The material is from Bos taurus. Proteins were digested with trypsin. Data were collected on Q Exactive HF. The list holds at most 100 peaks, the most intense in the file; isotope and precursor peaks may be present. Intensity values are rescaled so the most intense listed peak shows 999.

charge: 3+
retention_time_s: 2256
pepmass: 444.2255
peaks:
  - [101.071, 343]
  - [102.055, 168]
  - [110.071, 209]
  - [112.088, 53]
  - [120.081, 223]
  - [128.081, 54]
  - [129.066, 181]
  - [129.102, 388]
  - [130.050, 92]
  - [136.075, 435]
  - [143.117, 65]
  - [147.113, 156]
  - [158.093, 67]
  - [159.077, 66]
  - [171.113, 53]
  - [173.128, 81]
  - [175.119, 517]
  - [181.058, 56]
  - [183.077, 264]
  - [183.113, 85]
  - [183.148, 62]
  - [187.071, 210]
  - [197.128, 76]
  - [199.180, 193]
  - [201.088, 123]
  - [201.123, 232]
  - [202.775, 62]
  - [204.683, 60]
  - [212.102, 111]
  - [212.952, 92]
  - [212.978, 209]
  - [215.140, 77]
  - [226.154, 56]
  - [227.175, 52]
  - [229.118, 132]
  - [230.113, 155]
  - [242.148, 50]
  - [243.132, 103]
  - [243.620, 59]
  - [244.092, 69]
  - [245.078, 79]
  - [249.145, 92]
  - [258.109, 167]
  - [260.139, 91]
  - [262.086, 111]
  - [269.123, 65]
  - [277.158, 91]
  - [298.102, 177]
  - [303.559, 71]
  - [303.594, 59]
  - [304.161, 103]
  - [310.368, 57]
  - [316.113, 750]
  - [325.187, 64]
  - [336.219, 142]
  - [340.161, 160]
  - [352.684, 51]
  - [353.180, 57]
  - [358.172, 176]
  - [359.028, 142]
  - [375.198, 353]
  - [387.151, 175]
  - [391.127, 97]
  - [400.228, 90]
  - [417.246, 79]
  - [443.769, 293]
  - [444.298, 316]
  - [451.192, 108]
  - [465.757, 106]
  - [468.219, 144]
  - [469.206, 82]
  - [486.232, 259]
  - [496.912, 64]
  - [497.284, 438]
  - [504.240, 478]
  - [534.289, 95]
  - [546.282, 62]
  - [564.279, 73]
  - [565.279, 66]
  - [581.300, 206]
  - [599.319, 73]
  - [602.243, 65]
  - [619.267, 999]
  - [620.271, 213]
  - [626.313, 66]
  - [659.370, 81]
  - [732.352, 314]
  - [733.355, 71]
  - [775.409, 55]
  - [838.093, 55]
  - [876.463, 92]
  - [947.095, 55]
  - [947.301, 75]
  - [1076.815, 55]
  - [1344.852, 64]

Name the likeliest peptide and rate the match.
GATQQILDEAER
Reliability: 0.99

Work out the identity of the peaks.
y5 (619.267), internal-DEA (316.113), y1 (175.119), y4 (504.240), y3 (375.198), a2 (101.071), y6 (732.352), b5 (486.232), y5 M+1 (620.271), b6-18 (581.300), b2 (129.066), internal-DEA-18 (298.102), b4 (358.172), immonium E (102.055), b4-18 (340.161), b3 (230.113), b5-18 (468.219), b3-18 (212.102), y2 (304.161), b5-17 (469.206), b6 (599.319), y6 M+1 (733.355), y1-17 (158.093), y5-17 (602.243), y4-18(2+) (243.620), immonium R-17 (112.088)

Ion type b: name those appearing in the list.
b2, b3, b4, b5 and b6.